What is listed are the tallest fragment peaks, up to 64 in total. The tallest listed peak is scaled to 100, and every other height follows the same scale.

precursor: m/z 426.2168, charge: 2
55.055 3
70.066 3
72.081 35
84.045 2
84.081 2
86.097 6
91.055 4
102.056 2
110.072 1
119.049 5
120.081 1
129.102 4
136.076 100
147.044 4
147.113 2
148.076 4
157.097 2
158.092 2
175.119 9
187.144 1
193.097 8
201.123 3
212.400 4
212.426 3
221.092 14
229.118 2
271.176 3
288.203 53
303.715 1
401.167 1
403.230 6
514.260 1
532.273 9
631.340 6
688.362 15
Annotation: 72.081 is imm. V; 84.045 is imm. E-H2O; 86.097 is imm. L/I; 102.056 is imm. E; 129.102 is int(GV-CO); 136.076 is imm. Y; 157.097 is int(GV); 158.092 is y(1)-NH3; 175.119 is y(1); 193.097 is a(2); 201.123 is int(VE-CO); 221.092 is b(2); 229.118 is int(VE); 271.176 is y(2)-NH3; 288.203 is y(2); 401.167 is int(GVED); 403.230 is y(3); 514.260 is y(4)-H2O; 532.273 is y(4); 631.340 is y(5); 688.362 is y(6)
Sequence: YGVEDIR, firm, 99%
Chemical formula: C37H58N10O13 | Error: +0.7 ppm | Matched intensity: 89% | Backbone bonds with an ion: 6 of 6 | From protein: Phenylalanine--tRNA ligase alpha subunit (pheS, A0A3F3HGZ0) | Location: 325-331 | Protein's organism: Fructobacillus tropaeoli | Precursor neutral mass: 850.419 Da

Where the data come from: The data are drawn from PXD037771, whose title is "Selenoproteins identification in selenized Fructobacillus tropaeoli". Organism of origin: Fructobacillus tropaeoli. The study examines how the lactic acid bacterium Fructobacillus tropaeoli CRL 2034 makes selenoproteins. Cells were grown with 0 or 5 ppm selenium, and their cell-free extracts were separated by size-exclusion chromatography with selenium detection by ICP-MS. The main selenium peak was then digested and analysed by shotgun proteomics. The sample: strain: CRL 2034; material: cell-free extract; medium: MRSf; time: 24 h growth; extract: size-exclusion chromatography selenium peak fraction, trypsin digest. Proteolytic enzyme: trypsin. Fragment spectra were generated by HCD and measured on Q Exactive HF.